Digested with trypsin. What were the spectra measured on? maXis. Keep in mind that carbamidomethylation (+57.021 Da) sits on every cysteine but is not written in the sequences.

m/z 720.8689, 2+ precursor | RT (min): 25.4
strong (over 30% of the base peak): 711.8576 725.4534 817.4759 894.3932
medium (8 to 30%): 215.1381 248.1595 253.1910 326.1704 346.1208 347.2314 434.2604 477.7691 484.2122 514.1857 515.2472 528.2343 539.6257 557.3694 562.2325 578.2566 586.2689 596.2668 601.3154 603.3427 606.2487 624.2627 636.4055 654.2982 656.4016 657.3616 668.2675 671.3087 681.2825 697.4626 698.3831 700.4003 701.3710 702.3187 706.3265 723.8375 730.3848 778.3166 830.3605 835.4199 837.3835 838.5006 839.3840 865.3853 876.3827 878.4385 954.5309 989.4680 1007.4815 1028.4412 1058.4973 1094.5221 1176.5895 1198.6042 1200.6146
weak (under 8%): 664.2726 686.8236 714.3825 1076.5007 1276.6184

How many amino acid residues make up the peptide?
Residues: 13.

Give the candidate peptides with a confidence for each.
EIDEHGNVISVTK, 0.99

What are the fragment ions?
248.1595 = y(2) +TK | 347.2314 = y(3) +V | 434.2604 = y(4) +S | 817.4759 = y(8) | 954.5309 = y(9) +H | 477.7691 = y(9)++ | 1198.6042 = y(11) +DE | 624.2627 = b(5) | 681.2825 = b(6) +G | 894.3932 = b(8) +NV | 1007.4815 = b(9) +I | 1094.5221 = b(10) +S | 606.2487 = b(5)-H2O | 876.3827 = b(8)-H2O | 989.4680 = b(9)-H2O | 1076.5007 = b(10)-H2O | 1276.6184 = b(12)-H2O | 215.1381 = a(2) | 596.2668 = a(5) | 711.8576 = precursor-H2O++

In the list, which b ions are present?
b5, b6, b8, b9 and b10.